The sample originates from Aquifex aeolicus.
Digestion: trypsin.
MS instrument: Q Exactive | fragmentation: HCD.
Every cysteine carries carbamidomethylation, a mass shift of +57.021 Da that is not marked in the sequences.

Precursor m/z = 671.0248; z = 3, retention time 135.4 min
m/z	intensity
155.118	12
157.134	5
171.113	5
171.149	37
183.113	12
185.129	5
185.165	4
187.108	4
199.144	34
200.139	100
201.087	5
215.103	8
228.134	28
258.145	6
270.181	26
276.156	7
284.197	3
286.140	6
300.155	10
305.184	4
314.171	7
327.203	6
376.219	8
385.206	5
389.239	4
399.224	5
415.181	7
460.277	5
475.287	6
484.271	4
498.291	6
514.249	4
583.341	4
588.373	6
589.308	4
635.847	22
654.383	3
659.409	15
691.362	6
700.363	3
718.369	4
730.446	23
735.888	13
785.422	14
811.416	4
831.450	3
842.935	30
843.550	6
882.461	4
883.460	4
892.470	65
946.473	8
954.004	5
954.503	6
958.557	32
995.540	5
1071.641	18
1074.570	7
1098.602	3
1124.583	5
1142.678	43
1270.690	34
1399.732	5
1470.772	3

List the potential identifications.
NIVDVAEPVKDLEEALEK (almost certain, 99%)

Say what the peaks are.
157.13 = int(AL-CO); 171.11 = int(VA); 185.13 = int(AL); 187.11 = int(VD-CO); 200.14 = a2+; 201.09 = int(AE); 215.10 = int(VD); 228.13 = b2+; 258.15 = y2-H2O+; 276.16 = y2+; 286.14 = int(DVA); 300.16 = int(VAE); 314.17 = int(VDV); 327.20 = b3+; 385.21 = int(VDVA); 389.24 = y3+; 415.18 = int(DVAE); 460.28 = y4+; 635.85 = y11++; 691.36 = y12-H2O++; 700.36 = y12++; 718.37 = y6+; 735.89 = y13++; 785.42 = y14++; 831.45 = y7+; 842.94 = y15++; 883.46 = y16-H2O++; 892.47 = y16++; 946.47 = y8+; 1074.57 = y9+; 1270.69 = y11+; 1399.73 = y12+; 1470.77 = y13+
Likely co-fragmented peptide: VVALDLAALVAGTK, 2+, precursor 670.91. Ions: 199.14 = b2+; 270.18 = b3+; 305.18 = y3+; 376.22 = y4+; 475.29 = y5+; 498.29 = b5+; 588.37 = y6+; 659.41 = y7+; 730.45 = y8+; 958.56 = y10+; 1071.64 = y11+; 1142.68 = y12+